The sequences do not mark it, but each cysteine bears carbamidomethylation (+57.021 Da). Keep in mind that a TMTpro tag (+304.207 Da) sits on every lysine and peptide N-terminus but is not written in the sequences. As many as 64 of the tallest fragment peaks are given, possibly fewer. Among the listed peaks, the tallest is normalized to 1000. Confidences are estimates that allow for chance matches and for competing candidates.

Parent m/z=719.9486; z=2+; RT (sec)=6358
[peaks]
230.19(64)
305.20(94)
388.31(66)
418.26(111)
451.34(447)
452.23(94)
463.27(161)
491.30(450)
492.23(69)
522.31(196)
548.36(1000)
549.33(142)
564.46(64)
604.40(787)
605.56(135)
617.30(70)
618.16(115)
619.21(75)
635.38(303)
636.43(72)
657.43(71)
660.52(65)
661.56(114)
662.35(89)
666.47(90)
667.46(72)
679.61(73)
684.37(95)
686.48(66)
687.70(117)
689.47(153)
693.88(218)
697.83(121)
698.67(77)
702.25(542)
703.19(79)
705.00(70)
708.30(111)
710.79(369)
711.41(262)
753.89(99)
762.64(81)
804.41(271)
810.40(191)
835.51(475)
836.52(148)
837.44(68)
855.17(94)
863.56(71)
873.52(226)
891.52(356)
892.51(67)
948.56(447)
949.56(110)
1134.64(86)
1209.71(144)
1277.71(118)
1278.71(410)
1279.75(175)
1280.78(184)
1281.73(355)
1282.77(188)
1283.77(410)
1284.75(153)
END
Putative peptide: WLLSSPK
Confidence: fairly confident, 95%
Modified residues: only the fixed ones
Formula: C56[13C]14H113N11[15N]4O16
Calculated monoisotopic mass: 1437.8841 Da
From protein: Integrator complex assembly factor BRAT1 (BRAT1, Q6PJG6)
Matched peaks: y1+ at 451.34, y2+ at 548.36, y3+ at 635.38, y5+ at 835.51, y5++ at 418.26, y6+ at 948.56, b1+ at 491.30, b2+ at 604.40, b4+ at 804.41, b5+ at 891.52, y3-H2O+ at 617.30, b5-H2O+ at 873.52, a1+ at 463.27, a3+ at 689.47, a5+ at 863.56, prec-H2O++ at 710.79, y1+ isotope at 452.23, b1+ isotope at 492.23, y2+ isotope at 549.33, b2+ isotope at 605.56, y3+ isotope at 636.43, y5+ isotope at 836.52, b5+ isotope at 892.51, y6+ isotope at 949.56

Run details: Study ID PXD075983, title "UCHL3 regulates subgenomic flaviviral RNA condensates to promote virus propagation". Biological source: Homo sapiens. Sample details: strain: HEK293; material: streptavidin pulldown of cell lysate; extract: biotinylated proteins (BASU proximity labelling, streptavidin enrichment); mixed conditions: ZIKV sfRNA-BoxB or control RNA motif, Zika virus or mock infection. Digestion of the proteins employed trypsin. The spectra come from Q Exactive HF, and fragmentation was by CID. Expect fragment mass errors of up to 0.5 m/z.